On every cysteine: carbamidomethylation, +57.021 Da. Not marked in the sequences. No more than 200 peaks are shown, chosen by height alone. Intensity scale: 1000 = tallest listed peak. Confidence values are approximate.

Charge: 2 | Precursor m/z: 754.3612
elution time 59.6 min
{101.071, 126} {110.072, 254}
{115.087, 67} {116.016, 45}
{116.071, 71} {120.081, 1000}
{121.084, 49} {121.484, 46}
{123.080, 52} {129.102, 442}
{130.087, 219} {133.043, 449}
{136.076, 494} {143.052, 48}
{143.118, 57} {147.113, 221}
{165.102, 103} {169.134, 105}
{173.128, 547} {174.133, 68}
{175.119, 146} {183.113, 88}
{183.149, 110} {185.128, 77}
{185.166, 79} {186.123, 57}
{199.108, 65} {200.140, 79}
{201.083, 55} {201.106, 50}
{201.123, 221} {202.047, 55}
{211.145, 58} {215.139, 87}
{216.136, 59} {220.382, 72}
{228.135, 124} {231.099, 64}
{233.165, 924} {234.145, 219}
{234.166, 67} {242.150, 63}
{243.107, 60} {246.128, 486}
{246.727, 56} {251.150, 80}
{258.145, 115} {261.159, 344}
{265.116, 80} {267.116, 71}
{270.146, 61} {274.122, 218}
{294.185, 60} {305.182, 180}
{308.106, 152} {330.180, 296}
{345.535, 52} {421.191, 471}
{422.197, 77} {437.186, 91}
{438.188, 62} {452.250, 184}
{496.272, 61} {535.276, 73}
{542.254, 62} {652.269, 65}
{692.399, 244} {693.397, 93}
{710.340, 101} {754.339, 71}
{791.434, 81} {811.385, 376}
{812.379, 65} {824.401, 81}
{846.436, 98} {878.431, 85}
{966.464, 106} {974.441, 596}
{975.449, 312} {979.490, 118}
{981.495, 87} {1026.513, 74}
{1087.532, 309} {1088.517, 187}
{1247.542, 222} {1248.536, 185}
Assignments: y1 (147.113), y2 (234.145), y3 (305.182), y4 (452.250), y6 (710.340), y7 (811.385), y8 (974.441), y9 (1087.532), b2 (261.159), b3 (421.191), y1-H2O (129.102), y1-NH3 (130.087), y2-H2O (216.136), a2 (233.165), internal-TE (231.099), internal-CL-CO (246.128), internal-YT (265.116), internal-CL (274.122), internal-FC (308.106), internal-CLY (437.186), Imm-F (120.081), Imm-C(cam) (133.043), Imm-Y (136.076), Imm-F isotope (121.084), a2 isotope (234.166), b3 isotope (422.197), y8 isotope (975.449)
Candidate sequences:
1) LFCLYTEEFASK - secure, 99%
Modified residues: only the fixed ones
Chemical formula: C70H102N14O21S
Error: +0.9 ppm
Bonds covered: 9 of 11
From protein: Putative pre-mRNA-splicing factor ATP-dependent RNA helicase DHX32 (Dhx32, Q8BZS9)
Position in protein: 401-412
Protein's organism: Mus musculus

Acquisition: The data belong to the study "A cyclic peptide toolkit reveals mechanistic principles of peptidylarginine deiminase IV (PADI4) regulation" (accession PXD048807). This one is from Mus musculus. Conditions of this sample: strain: E14 mouse embryonic stem cells; material: cell lysate; genotype: stable expression of human PADI4; extract: cyclic peptide pull-down. Peptides were produced with trypsin as the protease. The measurements used Q Exactive as the mass spectrometer and HCD for fragmentation.